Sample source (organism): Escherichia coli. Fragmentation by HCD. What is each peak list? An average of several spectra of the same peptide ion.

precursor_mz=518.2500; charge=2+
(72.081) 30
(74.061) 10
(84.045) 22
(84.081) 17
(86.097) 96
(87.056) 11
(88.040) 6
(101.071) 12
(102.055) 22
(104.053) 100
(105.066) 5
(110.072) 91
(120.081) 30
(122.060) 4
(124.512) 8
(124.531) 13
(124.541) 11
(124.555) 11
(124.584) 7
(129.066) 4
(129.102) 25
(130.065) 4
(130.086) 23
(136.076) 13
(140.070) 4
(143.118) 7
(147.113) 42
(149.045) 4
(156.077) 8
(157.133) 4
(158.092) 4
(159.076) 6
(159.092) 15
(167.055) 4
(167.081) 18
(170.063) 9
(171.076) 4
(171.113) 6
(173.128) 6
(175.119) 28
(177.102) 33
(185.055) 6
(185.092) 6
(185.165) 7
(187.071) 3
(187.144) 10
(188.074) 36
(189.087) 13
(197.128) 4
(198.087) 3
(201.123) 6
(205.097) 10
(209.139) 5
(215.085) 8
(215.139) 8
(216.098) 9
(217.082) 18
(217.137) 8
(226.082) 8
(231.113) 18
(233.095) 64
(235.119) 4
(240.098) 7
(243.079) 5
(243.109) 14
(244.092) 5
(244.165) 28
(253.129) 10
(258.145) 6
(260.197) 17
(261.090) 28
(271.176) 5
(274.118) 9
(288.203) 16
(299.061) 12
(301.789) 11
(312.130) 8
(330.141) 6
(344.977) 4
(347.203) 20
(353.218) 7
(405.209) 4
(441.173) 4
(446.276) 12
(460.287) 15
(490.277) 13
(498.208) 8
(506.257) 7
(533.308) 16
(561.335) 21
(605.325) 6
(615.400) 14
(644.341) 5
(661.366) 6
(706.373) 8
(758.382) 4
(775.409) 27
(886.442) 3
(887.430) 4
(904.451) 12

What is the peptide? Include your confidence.
1. MENQSWLK | near certain

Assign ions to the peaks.
84.045 imm. E-H2O; 84.081 imm. K-NH3; 86.097 imm. L/I; 87.056 imm. N; 101.071 imm. Q; 102.055 imm. E; 104.053 imm. M; 129.102 y1-H2O; 130.086 y1-NH3; 147.113 y1; 159.092 imm. W; 233.095 a2; 243.079 b2-H2O; 260.197 y2; 261.090 b2; 312.130 int. NQS-H2O; 330.141 int. NQS; 446.276 y3; 533.308 y4; 644.341 y5-NH3; 661.366 y5; 758.382 y6-NH3; 775.409 y6; 886.442 y7-H2O; 887.430 y7-NH3; 904.451 y7

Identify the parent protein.
Probable diguanylate cyclase DgcQ (dgcQ, P76330), residues 7 to 14.

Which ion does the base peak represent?
The signal at m/z 104.053 is annotated imm. M: the immonium ion of methionine.

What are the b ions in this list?
b2.

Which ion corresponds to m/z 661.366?
m/z 661.366, ion y5, the last 5 residues (QSWLK), charge 1+.